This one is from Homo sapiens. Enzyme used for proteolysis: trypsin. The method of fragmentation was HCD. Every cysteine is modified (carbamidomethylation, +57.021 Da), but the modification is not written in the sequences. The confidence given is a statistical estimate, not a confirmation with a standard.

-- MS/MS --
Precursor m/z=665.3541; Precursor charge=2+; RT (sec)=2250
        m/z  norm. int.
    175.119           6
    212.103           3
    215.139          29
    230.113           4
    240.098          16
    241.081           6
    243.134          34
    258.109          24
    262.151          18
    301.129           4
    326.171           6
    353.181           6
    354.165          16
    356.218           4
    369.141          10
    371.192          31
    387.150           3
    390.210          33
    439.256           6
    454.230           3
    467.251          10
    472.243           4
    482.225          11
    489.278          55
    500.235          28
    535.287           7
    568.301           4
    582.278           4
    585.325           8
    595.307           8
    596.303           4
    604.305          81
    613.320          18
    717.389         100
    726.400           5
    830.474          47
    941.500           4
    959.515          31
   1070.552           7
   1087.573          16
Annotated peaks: y6 at 717.389, y5 at 604.305, y4 at 489.278, y7 at 830.474, b2 at 243.134, y3 at 390.210, b3 at 371.192, y8 at 959.515, a2 at 215.139, b4 at 500.235, internal Q[+0.9840]Q at 258.109, b5 at 613.320, y2 at 262.151, y9 at 1087.573, b3-17 at 354.165, b4-18 at 482.225, internal Q[+0.9840]QE-18 at 369.141, a5 at 585.325, b5-18 at 595.307, y9-18^2 at 535.287, y9-17 at 1070.552, b3-18 at 353.181, y1 at 175.119, b6 at 726.400, y8-18 at 941.500, internal Q[+0.9840]Q-28 at 230.113, a4 at 472.243, internal EIL at 356.218, internal Q[+0.9840]QE at 387.150
Sequence: LQ[+0.9840]QEILDVQSR
Conf.: 0.99
Competing matches: -
Modified residues: deamidation on Q2
Elemental formula: C56H96N16O21
Precursor mass error: +0.0 ppm
From protein: Advillin (AVIL, O75366)
Protein positions: 607-617